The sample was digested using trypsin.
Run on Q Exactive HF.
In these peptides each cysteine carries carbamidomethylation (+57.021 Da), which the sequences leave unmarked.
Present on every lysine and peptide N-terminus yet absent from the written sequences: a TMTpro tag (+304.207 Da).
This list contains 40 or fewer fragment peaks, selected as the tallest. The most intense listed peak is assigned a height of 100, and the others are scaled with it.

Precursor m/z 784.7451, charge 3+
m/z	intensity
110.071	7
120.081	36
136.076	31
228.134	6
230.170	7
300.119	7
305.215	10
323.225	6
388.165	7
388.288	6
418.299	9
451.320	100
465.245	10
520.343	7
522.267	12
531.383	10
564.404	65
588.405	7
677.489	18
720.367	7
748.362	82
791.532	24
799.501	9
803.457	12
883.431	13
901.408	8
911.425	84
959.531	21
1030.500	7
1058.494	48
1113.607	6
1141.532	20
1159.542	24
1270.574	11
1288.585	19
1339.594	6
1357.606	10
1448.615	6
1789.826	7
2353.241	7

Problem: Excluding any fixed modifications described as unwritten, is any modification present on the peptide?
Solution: Modifications to report: none.

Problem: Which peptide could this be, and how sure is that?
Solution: CGPEYFTECLNLIK (99%)

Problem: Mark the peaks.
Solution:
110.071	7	none
120.081	36	imm. F
136.076	31	imm. Y
228.134	6	internal-LN
230.170	7	none
300.119	7	none
305.215	10	intact tag
323.225	6	none
388.165	7	internal-CLN
388.288	6	none
418.299	9	none
451.320	100	y1
465.245	10	b1
520.343	7	none
522.267	12	b2
531.383	10	none
564.404	65	y2
588.405	7	none
677.489	18	y3
720.367	7	a4
748.362	82	b4
791.532	24	y4
799.501	9	none
803.457	12	none
883.431	13	a5
901.408	8	none
911.425	84	b5
959.531	21	none
1030.500	7	a6
1058.494	48	b6
1113.607	6	none
1141.532	20	b7-H2O
1159.542	24	b7
1270.574	11	b8-H2O
1288.585	19	b8
1339.594	6	none
1357.606	10	none
1448.615	6	b9
1789.826	7	none
2353.241	7	none

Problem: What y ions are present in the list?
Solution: y1, y2, y3 and y4.

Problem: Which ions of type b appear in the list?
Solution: b1, b2, b4, b5, b6, b7, b8 and b9.

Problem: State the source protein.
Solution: Elongator complex protein 1 (Elp1, Q8VHU4), residues 952 to 965 (shared; other genes: 1).